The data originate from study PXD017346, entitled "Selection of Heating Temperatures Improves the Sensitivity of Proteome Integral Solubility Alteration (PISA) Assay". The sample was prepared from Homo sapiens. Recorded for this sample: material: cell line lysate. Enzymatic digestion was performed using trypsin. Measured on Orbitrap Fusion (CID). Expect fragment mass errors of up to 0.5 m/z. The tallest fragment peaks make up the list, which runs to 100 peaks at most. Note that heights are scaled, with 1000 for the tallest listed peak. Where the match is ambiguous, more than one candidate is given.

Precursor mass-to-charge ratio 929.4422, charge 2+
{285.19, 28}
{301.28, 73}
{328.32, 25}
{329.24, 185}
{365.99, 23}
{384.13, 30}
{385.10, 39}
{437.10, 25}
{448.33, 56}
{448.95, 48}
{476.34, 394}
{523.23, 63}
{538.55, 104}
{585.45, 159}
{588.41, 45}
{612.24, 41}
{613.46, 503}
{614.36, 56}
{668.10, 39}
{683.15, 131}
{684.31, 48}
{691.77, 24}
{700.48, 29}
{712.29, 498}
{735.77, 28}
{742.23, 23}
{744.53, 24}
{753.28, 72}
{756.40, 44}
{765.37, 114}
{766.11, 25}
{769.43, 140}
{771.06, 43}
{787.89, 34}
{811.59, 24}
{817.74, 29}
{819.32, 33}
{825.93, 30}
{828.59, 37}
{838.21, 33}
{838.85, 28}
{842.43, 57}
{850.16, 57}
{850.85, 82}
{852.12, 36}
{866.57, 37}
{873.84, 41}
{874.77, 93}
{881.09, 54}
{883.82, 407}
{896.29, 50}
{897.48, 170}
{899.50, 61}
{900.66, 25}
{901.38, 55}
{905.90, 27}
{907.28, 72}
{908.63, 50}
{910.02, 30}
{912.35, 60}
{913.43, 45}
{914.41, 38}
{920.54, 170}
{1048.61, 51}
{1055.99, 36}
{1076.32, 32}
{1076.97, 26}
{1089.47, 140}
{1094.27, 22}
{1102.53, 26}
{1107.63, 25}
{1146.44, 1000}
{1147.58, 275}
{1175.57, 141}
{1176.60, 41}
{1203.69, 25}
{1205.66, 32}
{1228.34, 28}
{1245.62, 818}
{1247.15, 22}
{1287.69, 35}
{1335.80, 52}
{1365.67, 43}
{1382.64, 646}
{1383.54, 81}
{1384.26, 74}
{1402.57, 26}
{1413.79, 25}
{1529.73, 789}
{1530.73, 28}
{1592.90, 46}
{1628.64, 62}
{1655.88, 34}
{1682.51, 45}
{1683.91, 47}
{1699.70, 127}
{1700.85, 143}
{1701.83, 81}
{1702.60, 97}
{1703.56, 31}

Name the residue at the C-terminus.
It is arginine (R).

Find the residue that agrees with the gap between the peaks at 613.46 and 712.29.
Measured gap 98.83 versus residue mass 99.07: a match to valine (V).

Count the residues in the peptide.
13 amino acid residues.

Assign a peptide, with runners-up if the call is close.
(+229.16)-VFHVGC(+57.02)FVC(+57.02)STC(+57.02)R
Chance of being right: 0.99
Also possible: none found

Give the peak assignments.
a1 301.28; b1 329.24; a2 448.33; b2 476.34; y4 523.23; a3 585.45; b3 613.46; b3+i 614.36; y5 683.15; b4 712.29; y12(2+) or y6-NH3 765.37; b5 769.43; parent-H2O(2+) 920.54; a7 1048.61; y8 1089.47; y9 1146.44; y9+i 1147.58; b8 1175.57; b8+i 1176.60; y10 1245.62; b9 1335.80; y11 1382.64; y11+i 1383.54; y12 1529.73; y12+i 1530.73; b12 1683.91